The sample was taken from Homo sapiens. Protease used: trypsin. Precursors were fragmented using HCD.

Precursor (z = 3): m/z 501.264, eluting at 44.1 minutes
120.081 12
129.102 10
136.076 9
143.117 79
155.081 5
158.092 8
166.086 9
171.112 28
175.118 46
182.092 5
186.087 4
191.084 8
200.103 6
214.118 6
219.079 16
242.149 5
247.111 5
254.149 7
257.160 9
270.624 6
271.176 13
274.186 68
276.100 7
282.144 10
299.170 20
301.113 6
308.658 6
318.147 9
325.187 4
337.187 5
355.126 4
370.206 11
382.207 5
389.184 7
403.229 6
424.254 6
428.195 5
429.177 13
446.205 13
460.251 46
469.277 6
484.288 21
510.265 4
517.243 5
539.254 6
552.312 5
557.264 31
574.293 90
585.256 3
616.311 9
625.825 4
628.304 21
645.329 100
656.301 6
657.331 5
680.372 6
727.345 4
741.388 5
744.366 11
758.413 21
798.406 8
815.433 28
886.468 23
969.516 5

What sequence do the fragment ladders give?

The uncharged mass of the precursor at m/z 501.264 (3+) is 1500.770 Da.

y series read C-terminus first; origin at water plus a proton (19.018):
y1 175.118: +156.100 = R
y2 274.186: +99.068 = V
y3 403.229: +129.043 = E
y4 460.251: +57.022 = G
y5 574.293: +114.042 = N
y6 645.329: +71.036 = A
y7 758.413: +113.084 = L/I
y8 815.433: +57.020 = G
y9 886.468: +71.035 = A
Difference between MH+ and the last y ion: 615.31 = a gap (residues unknown)

Reading the b ions from the N-terminus, with a proton (1.007) as the start:
b2 171.112: +170.105 = maybe A + V, or G + L/I; order not shown
b3 299.170: +128.058 = Q
b4 370.206: +71.036 = A
b5 469.277: +99.071 = V
b6 616.311: +147.034 = M(+15.99)
b(n) 744.366: +128.055 = maybe Q, or A + G; order not shown

So far the sequence reads [170.105 Da]QAVM[Oxidation]AGLANGEVR, with masses in place of the unread parts. L is written for L/I.

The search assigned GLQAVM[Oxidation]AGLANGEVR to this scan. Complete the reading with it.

The gap of 170.105 is GL, calculated 170.106.
Calculated mass 1500.772 Da; observed 1500.770 Da.

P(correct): 99%
Fragment ions: 645.329 [y6]; 574.293 [y5]; 143.117 [a2]; 274.186 [y2]; 460.251 [y4]; 175.118 [y1]; 557.264 [y5-NH3]; 171.112 [b2]; 815.433 [y8]; 886.468 [y9]; 628.304 [y6-NH3]; 758.413 [y7]; 299.170 [b3]; 219.079 [int. M[Oxidation]A]; 446.205 [int. QAVM[Oxidation]]; 271.176 [a3]; 370.206 [b4]; 744.366 [b8]; 282.144 [b3-NH3]; 616.311 [b6]; 257.160 [y2-NH3]; 318.147 [int. AVM[Oxidation]]; 158.092 [y1-NH3]; 798.406 [y8-NH3]; 191.084 [int. M[Oxidation]A-CO]; 276.100 [int. M[Oxidation]AG]; 389.184 [int. AVM[Oxidation]A]; 680.372 [b8-CH4SO]; 200.103 [int. QA]; 403.229 [y3]; 469.277 [b5]; 301.113 [int. NGE]; 242.149 [int. LQ]; 741.388 [y7-NH3]; 657.331 [y13-H2O(2+)]; 247.111 [int. VM[Oxidation]]; 552.312 [b6-CH4SO]; 186.087 [int. AN]; 727.345 [b8-NH3]